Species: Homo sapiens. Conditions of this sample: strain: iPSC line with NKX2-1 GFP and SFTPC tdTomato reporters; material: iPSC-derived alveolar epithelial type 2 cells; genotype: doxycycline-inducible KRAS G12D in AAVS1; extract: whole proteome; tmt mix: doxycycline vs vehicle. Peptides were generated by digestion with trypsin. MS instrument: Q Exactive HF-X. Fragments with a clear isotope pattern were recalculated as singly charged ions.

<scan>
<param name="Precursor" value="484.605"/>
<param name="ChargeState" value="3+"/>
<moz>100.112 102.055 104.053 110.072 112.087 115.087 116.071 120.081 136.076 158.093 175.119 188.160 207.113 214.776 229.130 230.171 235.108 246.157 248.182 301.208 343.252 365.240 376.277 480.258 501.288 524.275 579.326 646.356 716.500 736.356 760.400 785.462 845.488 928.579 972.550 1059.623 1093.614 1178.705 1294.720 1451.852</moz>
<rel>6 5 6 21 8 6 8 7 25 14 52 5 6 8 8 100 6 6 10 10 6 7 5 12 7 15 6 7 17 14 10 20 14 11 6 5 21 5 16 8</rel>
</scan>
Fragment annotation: {"175.119": "y1", "246.157": "y2", "480.258": "y4", "579.326": "y5", "646.356": "b3", "760.400": "b4", "972.550": "b6", "158.093": "y1-17", "229.130": "y2-17", "102.055": "imm. E", "104.053": "imm. M", "112.087": "imm. R-17", "136.076": "imm. Y", "230.171": "cleaved tag"}
Candidate: [+229.1629]-RMENLVAYAR
P(correct): 99%
Chemical formula: C60[13C]4H107N18[15N]O17S
Share of listed intensity explained: 50%
Backbone bonds with an ion: 6 of 9
Neutral mass: 1450.793 Da
Order taken from the database: R1-E3, A7-Y8